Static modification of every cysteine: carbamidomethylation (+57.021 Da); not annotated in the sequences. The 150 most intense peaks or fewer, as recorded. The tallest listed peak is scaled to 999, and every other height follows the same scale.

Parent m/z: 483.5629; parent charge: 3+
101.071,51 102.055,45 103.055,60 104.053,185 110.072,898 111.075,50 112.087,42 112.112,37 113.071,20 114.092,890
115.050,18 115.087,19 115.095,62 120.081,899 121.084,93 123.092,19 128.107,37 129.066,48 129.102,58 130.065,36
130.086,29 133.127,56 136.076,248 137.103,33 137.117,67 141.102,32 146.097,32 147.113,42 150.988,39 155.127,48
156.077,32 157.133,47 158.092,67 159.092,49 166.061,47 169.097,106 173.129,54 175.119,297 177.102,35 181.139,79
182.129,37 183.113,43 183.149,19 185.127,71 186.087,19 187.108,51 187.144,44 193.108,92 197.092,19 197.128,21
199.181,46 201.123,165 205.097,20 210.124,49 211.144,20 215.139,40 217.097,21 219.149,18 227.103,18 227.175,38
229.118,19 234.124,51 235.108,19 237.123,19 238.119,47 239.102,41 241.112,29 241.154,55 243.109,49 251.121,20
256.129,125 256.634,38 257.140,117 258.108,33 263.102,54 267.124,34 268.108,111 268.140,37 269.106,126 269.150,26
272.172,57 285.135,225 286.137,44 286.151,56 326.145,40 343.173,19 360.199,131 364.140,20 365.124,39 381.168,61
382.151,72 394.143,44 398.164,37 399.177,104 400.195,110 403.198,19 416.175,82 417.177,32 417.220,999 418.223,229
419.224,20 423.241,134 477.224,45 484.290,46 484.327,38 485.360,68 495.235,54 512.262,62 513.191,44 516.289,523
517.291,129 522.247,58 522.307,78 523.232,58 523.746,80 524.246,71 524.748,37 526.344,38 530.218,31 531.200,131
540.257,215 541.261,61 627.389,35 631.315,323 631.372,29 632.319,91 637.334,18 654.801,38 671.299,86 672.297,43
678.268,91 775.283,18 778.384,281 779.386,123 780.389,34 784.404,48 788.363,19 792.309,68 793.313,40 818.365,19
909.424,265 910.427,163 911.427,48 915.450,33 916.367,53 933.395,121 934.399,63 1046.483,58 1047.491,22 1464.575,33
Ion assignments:
175.119: y1 +R
360.199: y3 +GQ
417.220: y4 +G
516.289: y5 +V
631.315: y6 +D
778.384: y7 +F
909.424: y8 +M
1046.483: y9 +H
523.746: y9^2
256.129: b2 +(ac)-VN
403.198: b3 +F
540.257: b4 +H
671.299: b5 +M
818.365: b6 +F
933.395: b7 +D
158.092: y1-NH3
286.151: y2-NH3
343.173: y3-NH3
400.195: y4-NH3
238.119: b2-H2O
239.102: b2-NH3
522.247: b4-H2O
523.232: b4-NH3
916.367: b7-NH3
114.092: a1
512.262: a4
115.050: int GG
186.087: int GQ
235.108: int FD-CO
241.112: int HM-CO
243.109: int GGQ
257.140: int FH-CO
263.102: int FD
269.106: int HM
285.135: int FH
394.143: int MFD
399.177: int NFH
416.175: int FHM
530.218: int NFHM
531.200: int HMFD
101.071: immonium Q
104.053: immonium M
110.072: immonium H
112.087: immonium R-NH3
120.081: immonium F
111.075: immonium H iso1
115.095: a1 iso1
121.084: immonium F iso1
286.137: int FH iso1
417.177: int FHM iso1
418.223: y4 iso1
419.224: y4 iso2
517.291: y5 iso1
524.246: y9^2 iso1
524.748: y9^2 iso2
541.261: b4 iso1
632.319: y6 iso1
672.297: b5 iso1
779.386: y7 iso1
780.389: y7 iso2
910.427: y8 iso1
911.427: y8 iso2
934.399: b7 iso1
1047.491: y9 iso1
Possible identities: {"(ac)-VNFHMFDVGGQR": "near certain, 99%"}
Calculated monoisotopic mass: 1447.6667 Da; Precursor mass error: +0.1 ppm

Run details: Sample organism: Homo sapiens. Protease for the digest: trypsin. Fragmentation type: HCD.